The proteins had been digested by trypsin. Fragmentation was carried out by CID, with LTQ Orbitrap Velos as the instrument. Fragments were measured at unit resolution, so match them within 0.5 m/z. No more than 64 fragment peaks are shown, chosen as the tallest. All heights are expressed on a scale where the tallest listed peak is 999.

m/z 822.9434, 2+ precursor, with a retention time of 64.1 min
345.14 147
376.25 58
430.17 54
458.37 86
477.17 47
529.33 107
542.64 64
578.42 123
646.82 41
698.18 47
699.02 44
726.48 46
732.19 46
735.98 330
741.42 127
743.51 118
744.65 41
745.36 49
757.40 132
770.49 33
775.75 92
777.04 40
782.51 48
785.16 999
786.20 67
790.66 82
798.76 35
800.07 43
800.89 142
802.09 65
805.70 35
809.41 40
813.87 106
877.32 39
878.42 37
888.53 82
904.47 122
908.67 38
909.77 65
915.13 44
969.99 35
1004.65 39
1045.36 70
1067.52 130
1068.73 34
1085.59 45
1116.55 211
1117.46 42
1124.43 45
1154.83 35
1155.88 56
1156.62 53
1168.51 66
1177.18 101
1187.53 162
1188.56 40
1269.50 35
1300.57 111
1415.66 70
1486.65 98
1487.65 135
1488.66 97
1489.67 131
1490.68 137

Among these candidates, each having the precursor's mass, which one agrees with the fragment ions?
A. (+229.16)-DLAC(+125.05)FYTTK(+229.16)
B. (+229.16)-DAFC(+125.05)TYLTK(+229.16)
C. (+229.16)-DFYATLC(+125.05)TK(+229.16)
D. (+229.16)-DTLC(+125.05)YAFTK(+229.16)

(+229.16)-DLAC(+125.05)FYTTK(+229.16), listed as A.

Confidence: near certain, 99%
Labelled peaks: [(345.14, "b(1)"), (376.25, "y(1)"), (458.37, "b(2)"), (529.33, "b(3)"), (578.42, "y(3)"), (741.42, "y(4)"), (757.40, "b(4)"), (813.87, "prec-H2O++"), (888.53, "y(5)"), (904.47, "b(5)"), (1067.52, "b(6)"), (1116.55, "y(6)"), (1117.46, "y(6) isotope"), (1168.51, "b(7)"), (1187.53, "y(7)"), (1188.56, "y(7) isotope"), (1269.50, "b(8)"), (1300.57, "y(8)")]